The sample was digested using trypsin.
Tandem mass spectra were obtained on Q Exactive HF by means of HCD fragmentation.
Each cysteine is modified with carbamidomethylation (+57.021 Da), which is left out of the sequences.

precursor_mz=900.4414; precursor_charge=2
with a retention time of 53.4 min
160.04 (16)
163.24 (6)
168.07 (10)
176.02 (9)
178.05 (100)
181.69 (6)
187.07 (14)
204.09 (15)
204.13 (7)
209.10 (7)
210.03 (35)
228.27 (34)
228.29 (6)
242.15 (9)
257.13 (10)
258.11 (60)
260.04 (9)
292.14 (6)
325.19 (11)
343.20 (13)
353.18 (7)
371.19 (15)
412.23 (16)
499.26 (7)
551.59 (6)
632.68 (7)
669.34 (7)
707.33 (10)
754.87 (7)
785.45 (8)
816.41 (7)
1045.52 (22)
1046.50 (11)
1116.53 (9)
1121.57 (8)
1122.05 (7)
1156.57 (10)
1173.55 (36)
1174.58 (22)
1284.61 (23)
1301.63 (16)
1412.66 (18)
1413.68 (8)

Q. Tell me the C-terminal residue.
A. K (lysine).

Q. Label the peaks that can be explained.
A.
187.07  b2
204.13  y2
257.13  int(QGA)
258.11  b3
343.20  a4
353.18  b4-H2O
371.19  b4
412.23  y4
499.26  b5
669.34  y6
816.41  y7
1045.52  y9
1116.53  y10
1173.55  y11
1284.61  y12-NH3
1301.63  y12
1412.66  y13-NH3

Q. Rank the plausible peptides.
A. ADALQQGATQFEQHAGK
How sure: near certain, 99%

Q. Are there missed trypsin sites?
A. The peptide contains none.

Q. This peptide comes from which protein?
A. Synaptobrevin-1-like (LOC112456463, A0A6J1PY36, Temnothorax curvispinosus), residues 61 to 77; it is shared, with other genes numbering 1.

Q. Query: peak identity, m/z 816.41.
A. Ion y7 is the peak at m/z 816.41: the last 7 residues (FEQHAGK), charge 1+.